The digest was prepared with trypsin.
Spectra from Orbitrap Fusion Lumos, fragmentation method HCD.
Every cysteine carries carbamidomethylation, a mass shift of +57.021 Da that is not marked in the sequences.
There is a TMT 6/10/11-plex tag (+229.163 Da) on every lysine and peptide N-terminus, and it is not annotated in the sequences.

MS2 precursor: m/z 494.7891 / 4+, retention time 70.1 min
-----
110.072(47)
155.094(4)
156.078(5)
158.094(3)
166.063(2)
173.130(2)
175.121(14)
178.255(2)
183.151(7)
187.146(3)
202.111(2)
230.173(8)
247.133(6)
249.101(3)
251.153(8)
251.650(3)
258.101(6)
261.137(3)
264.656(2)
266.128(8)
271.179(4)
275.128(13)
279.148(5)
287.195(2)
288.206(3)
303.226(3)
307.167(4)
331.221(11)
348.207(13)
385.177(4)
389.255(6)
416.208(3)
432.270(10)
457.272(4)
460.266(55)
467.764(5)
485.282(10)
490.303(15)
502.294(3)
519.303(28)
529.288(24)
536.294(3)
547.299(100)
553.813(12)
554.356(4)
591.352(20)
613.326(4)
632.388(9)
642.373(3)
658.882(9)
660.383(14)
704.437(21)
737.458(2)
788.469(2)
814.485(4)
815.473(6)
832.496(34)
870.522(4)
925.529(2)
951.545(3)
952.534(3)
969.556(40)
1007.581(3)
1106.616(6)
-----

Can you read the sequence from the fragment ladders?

The precursor at m/z 494.7891, charge 4+, has a neutral mass of 1975.127 Da.

Beginning at water plus a proton (19.018), read the y ions from the C-terminus:
y1 175.121: +156.103 = R
y2 288.206: +113.085 = L/I
y3 389.255: +101.049 = T
y4 490.303: +101.048 = T
y5 591.352: +101.049 = T
y6 704.437: +113.085 = L/I
y7 832.496: +128.059 = Q
y8 969.556: +137.060 = H
y9 1106.616: +137.060 = H
Final y -> MH+: 869.52 = a gap of unknown composition

b ions: N-terminus first, starting mass one proton (1.007):
b1 331.221: +330.214 = T with the terminal +229.16
b2 460.266: +129.045 = E
b3 547.299: +87.033 = S
b4 660.383: +113.084 = L/I
b6 870.522: +210.139 = possibly L/I + P
b7 1007.581: +137.059 = H

From these steps alone: TESL<210.139>HHQLTTTLR. L is written for L/I.

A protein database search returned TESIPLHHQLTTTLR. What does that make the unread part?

210.139 Da is PL, whose residues add up to 210.137.
Calculated mass 1975.105 Da; observed 1975.127 Da.

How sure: almost certain
Identified fragments: 175.121 is y1; 288.206 is y2; 389.255 is y3; 490.303 is y4; 591.352 is y5; 704.437 is y6; 832.496 is y7; 969.556 is y8; 485.282 is y8 2+; 1106.616 is y9; 553.813 is y9 2+; 658.882 is y11 2+; 331.221 is b1; 460.266 is b2; 547.299 is b3; 660.383 is b4; 870.522 is b6; 1007.581 is b7; 158.094 is y1-NH3; 271.179 is y2-NH3; 814.485 is y7-H2O; 815.473 is y7-NH3; 951.545 is y8-H2O; 952.534 is y8-NH3; 529.288 is b3-H2O; 642.373 is b4-H2O; 303.226 is a1; 432.270 is a2; 519.303 is a3; 632.388 is a4; 247.133 is internal HH-CO; 251.153 is internal LH; 266.128 is internal HQ; 275.128 is internal HH; 348.207 is internal PLH; 613.326 is internal PLHHQ; 110.072 is H immonium; 230.173 is cleaved tag